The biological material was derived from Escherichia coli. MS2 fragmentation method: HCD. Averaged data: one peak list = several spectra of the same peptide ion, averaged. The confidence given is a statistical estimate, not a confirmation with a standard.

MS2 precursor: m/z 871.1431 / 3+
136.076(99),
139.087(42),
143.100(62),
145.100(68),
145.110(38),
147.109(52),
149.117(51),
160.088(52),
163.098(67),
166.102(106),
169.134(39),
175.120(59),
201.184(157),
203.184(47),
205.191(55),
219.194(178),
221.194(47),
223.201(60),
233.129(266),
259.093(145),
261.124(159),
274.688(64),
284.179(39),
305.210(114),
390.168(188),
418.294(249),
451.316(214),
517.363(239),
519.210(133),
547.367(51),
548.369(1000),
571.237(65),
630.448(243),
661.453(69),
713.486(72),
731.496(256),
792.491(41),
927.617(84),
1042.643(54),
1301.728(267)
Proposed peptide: [iTRAQ8plex]-LVITPVDGSDPYEEMIPK[iTRAQ8plex]
Confidence: firm
Molecular formula: C104[13C]14H191N25[15N]2O36S | Theoretical neutral mass: 2610.4076 Da | Backbone bonds with an ion: 11 of 17 | Species: Escherichia coli | Order not shown by the fragments: P5-V6, G8-D10, P11-E14
Ion assignments:
136.076(99) "Imm-Y",
139.087(42) "n/a",
143.100(62) "n/a",
145.100(68) "n/a",
145.110(38) "n/a",
147.109(52) "n/a",
149.117(51) "n/a",
160.088(52) "n/a",
163.098(67) "n/a",
166.102(106) "n/a",
169.134(39) "n/a",
175.120(59) "n/a",
201.184(157) "n/a",
203.184(47) "n/a",
205.191(55) "n/a",
219.194(178) "n/a",
221.194(47) "n/a",
223.201(60) "n/a",
233.129(266) "PY-CO internal",
259.093(145) "EE internal",
261.124(159) "PY internal",
274.688(64) "y2++",
284.179(39) "n/a",
305.210(114) "tag ion",
390.168(188) "PYE internal",
418.294(249) "b1",
451.316(214) "y1",
517.363(239) "b2",
519.210(133) "PYEE internal",
547.367(51) "n/a",
548.369(1000) "y2",
571.237(65) "PVDGSD internal",
630.448(243) "b3",
661.453(69) "y3",
713.486(72) "b4-H2O",
731.496(256) "b4",
792.491(41) "y4",
927.617(84) "b6",
1042.643(54) "b7",
1301.728(267) "b10"